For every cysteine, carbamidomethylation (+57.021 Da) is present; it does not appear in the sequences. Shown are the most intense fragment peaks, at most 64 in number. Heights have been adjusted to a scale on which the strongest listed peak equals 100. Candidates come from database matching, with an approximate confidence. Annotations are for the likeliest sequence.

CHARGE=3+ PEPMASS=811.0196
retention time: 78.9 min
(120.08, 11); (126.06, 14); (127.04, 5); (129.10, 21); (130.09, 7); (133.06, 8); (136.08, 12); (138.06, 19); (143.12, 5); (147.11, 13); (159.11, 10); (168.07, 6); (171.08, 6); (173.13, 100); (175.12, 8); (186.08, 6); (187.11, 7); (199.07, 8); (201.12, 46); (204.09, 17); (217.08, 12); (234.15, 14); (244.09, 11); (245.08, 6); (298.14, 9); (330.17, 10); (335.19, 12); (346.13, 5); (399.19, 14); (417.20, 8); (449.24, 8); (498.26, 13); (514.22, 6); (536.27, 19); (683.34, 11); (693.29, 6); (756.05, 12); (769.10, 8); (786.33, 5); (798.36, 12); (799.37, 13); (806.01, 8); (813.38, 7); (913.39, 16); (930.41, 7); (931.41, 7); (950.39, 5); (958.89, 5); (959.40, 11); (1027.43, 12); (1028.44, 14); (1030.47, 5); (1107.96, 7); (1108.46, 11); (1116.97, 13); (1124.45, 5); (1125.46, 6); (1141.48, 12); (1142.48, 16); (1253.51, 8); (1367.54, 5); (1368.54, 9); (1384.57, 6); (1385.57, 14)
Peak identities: {"imm. F": 120.08, "y(1)-H2O": 129.10, "y(1)-NH3": 130.09, "y(1)": 147.11, "int(SV-CO)": 159.11, "a(2)": 173.13, "int(SV)": 187.11, "int(ES-H2O)": 199.07, "b(2)": 201.12, "int(ES)": 217.08, "y(2)": 234.15, "int(DQ)": 244.09, "int(DE)": 245.08, "b(3)": 330.17, "y(3)": 335.19, "int(TDE)": 346.13, "b(4)-H2O": 399.19, "b(4)": 417.20, "y(4)": 449.24, "b(5)-H2O": 498.26, "y(9)++": 514.22, "y(5)": 536.27, "y(6)": 683.34, "y(7)": 798.36, "y(8)": 913.39, "b(9)-H2O": 930.41, "b(9)-H2O isotope": 931.41, "y(9)": 1027.43, "y(9) isotope": 1028.44, "y(10)-NH3": 1124.45, "y(10)-NH3 isotope": 1125.46, "y(10)": 1141.48, "y(10) isotope": 1142.48, "y(12)-NH3": 1367.54, "y(12)": 1384.57}
Best candidate: TVESVTDESVDQNNDDFSNTSK (99%)
Modifications: none
Molecular formula: C97H151N27O46
Monoisotopic mass: 2430.0307 Da
Mass error: +2.6 ppm
Backbone bonds with an ion: 14 of 21
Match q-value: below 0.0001
Source protein: Chromo domain-containing protein (101740470, U3U9V0)
Location: 33-54
Neutral mass: 2430.037 Da
Residues the ladder does not order: T1-V2, V5-V10, D11-Q12

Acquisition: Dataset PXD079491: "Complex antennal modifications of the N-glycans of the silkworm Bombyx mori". Sample origin: Bombyx mori. Recorded for this sample: extract: HILIC glycopeptide enrichment, trypsin in-solution digest. Proteins were cut into peptides with trypsin. The fragmentation method was HCD, and the measurements were made on Q Exactive HF.